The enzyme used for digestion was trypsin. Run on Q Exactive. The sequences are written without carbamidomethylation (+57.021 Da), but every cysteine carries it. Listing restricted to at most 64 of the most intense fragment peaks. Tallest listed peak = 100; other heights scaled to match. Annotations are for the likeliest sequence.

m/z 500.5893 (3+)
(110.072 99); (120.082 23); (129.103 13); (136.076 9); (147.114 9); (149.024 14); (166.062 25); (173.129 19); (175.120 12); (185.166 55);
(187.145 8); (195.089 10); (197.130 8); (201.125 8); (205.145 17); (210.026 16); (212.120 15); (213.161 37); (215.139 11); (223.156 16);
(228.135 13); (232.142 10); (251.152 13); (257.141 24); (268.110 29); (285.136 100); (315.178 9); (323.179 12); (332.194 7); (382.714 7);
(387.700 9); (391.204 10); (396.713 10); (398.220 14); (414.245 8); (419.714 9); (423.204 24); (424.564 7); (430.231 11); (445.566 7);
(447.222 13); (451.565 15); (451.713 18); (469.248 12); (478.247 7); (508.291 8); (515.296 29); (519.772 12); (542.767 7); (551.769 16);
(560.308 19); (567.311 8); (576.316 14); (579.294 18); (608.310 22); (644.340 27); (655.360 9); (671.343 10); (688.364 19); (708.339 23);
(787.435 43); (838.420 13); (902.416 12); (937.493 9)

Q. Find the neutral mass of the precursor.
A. The neutral mass is 1498.746 Da, from (m/z − 1.00728) × 3.

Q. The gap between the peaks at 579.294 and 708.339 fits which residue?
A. Peak-to-peak difference 129.045; matches glutamate (E), residue mass 129.043.

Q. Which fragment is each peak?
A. b2 285.14; imm(H) 110.07; y5-CH4SO 515.30; y6-CH4SO 644.34; a2 257.14; y7²⁺ 423.20; y6 708.34; imm(F) 120.08; y11²⁺ 608.31; TV-CO internal 173.13; y8²⁺ 451.71; y5 579.29; HI-CO internal 223.16; y10²⁺ 551.77; y12³⁺ 451.57; y11-CH4SO²⁺ 576.32; b3 398.22; y8-CH4SO 838.42; HI internal 251.15; y8 902.42; y1 175.12; y10-CH4SO²⁺ 519.77; IT internal 215.14; b7²⁺ 396.71; y7-CH4SO²⁺ 391.20; GH internal 195.09; y2 232.14; b6 655.36; y3-CH4SO 315.18; y8-CH4SO²⁺ 419.71; y9-CH4SO 937.49; IT-H2O internal 197.13; IT-CO internal 187.15; y4-CH4SO 414.25; TV internal 201.13; y4 478.25; y10-H2O²⁺ 542.77

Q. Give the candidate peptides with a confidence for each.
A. FHITVGHETVM(+15.99)GR
Estimated confidence: confident